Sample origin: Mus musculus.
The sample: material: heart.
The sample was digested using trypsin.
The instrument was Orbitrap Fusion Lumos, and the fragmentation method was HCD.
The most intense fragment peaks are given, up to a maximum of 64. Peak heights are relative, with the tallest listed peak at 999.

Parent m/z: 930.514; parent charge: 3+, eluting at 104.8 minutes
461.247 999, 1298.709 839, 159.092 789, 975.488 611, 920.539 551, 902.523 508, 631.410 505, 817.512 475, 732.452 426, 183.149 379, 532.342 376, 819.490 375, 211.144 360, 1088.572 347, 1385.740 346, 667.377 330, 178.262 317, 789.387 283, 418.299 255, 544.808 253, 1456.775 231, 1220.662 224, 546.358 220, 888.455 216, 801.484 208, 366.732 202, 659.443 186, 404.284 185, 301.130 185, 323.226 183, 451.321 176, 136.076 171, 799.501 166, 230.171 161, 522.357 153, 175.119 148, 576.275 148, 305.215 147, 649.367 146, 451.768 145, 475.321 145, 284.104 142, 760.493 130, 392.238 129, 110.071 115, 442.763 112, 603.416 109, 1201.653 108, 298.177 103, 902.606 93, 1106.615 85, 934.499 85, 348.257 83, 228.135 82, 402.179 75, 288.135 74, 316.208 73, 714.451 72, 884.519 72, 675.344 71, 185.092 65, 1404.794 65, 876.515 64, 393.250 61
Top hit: (tmtpro)-LNVTSTWNLASPLLSVNVDGTQR
Probability correct: 0.99
Formula: C116[13C]7H202N32[15N]2O39
Monoisotopic mass: 2788.5044 Da
Backbone bonds with an ion: 20 of 22
Taxon: Mus musculus
Stretches of unproven order: G20-Q22
Fragment matches: y4 (461.247), y12 (1298.709), imm W (159.092), y9 (975.488), b6 (920.539), b6-18 (902.523), b3 (631.410), b4 (732.452), internal PL-28 (183.149), b2 (532.342), b5 (819.490), internal PL (211.144), y10 (1088.572), y13 (1385.740), y7 (789.387), b1 (418.299), y14 (1456.775), b8 (1220.662), y8 (888.455), b5-18 (801.484), internal WN (301.130), y1 (175.119), y5 (576.275), intact tag (305.215), a3 (603.416), y11 (1201.653), internal SPL (298.177), b7 (1106.615), internal NL (228.135), internal TWN (402.179), internal TW (288.135), b4-18 (714.451), y6 (675.344), internal SP (185.092), b10 (1404.794)